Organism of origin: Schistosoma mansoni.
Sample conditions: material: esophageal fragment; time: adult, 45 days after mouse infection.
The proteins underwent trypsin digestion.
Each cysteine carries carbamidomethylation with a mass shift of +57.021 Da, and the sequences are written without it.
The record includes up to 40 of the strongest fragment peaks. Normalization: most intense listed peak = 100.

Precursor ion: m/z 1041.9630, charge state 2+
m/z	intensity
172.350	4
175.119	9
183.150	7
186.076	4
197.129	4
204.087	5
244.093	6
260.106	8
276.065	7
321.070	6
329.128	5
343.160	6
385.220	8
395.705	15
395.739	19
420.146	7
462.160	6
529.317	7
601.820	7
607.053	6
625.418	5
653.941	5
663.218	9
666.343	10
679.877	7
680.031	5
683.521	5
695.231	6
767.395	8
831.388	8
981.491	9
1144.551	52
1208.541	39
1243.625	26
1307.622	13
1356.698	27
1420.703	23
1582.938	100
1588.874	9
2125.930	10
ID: GADCCVLVYDVTM[+15.9949]TSTFK
Confidence in the match: probable
Mods: oxidation on M13
Elemental formula: C88H139N21O31S3
Precursor mass error: +0.3 ppm
Explained intensity: 44%
Cleavages seen: 5 of 17
Observed mass: 2081.911 Da
Labelled peaks: 244.093 is b3+; 663.218 is b6+; 666.343 is y6-CH4SO+; 767.395 is y7-CH4SO+; 831.388 is y7+; 981.491 is y9-CH4SO+; 1144.551 is y10-CH4SO+; 1208.541 is y10+; 1243.625 is y11-CH4SO+; 1307.622 is y11+; 1356.698 is y12-CH4SO+; 1420.703 is y12+